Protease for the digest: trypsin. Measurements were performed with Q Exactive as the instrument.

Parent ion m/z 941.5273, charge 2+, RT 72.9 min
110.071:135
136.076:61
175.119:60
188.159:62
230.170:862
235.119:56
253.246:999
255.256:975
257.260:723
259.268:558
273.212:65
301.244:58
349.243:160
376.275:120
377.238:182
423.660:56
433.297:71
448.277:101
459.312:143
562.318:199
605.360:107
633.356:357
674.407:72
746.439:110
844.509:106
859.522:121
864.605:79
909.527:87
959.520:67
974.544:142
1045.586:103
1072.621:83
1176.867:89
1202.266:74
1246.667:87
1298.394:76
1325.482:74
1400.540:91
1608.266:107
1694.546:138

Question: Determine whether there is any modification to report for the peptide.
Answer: Yes, as follows: a TMT 6/10/11-plex tag on the N-terminus, oxidation on M12 and a TMT 6/10/11-plex tag on K13.

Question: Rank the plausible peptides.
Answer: [+229.1629]-FANALLDAVQSM[+15.9949]K[+229.1629]
Match probability: 0.99

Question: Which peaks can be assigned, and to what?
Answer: [(376.275, "y1"), (377.238, "b1"), (448.277, "b2"), (562.318, "b3"), (633.356, "b4"), (746.439, "b5"), (859.522, "b6"), (974.544, "b7"), (1045.586, "b8"), (459.312, "y2-CH4SO"), (674.407, "y4-CH4SO"), (844.509, "y6-CH4SO"), (1072.621, "y8-CH4SO"), (349.243, "a1"), (605.360, "a4"), (909.527, "prec-CH4SO++"), (230.170, "cleaved tag")]